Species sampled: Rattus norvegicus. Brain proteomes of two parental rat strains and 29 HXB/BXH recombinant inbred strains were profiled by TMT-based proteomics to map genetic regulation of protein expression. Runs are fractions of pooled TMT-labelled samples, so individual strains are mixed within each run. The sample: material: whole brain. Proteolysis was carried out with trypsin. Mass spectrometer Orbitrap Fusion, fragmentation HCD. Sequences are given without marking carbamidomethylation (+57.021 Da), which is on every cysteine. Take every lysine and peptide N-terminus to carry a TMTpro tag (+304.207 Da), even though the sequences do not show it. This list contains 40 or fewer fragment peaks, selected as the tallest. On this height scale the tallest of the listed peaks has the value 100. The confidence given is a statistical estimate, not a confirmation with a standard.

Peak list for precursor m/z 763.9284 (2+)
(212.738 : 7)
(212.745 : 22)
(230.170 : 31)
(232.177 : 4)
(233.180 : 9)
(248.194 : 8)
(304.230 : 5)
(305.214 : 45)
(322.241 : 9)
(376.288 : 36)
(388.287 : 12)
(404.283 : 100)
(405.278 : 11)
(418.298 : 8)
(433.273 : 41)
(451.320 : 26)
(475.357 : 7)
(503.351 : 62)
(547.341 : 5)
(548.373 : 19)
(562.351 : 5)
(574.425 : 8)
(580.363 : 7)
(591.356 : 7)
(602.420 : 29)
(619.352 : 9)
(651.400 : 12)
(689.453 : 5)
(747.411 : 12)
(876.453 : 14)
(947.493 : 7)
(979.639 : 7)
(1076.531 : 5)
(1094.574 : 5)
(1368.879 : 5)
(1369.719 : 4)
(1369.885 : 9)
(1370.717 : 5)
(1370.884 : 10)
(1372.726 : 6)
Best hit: QWQEAEK
Reliability: almost certain, 99%
Mods: only the fixed ones; Molecular formula: C56[13C]14H109N13[15N]4O20; Theoretical neutral mass: 1525.8386 Da; Cleavages seen: 6 of 6; From protein: Calmodulin regulated spectrin-associated protein family, member 3 (Camsap3, A0A8I6AHT4); Location: 949-955; Observed mass: 1525.842 Da; Stretches of unproven order: none
Peak labels: cleaved tag = 305.214; b1 = 433.273; y1 = 451.320; b4 = 876.453; b3 = 747.411; y3 = 651.400; a1 = 405.278; b2 = 619.352; y2 = 580.363; b5 = 947.493; a2 = 591.356; b6 = 1076.531; y6 = 1094.574; y2-H2O = 562.351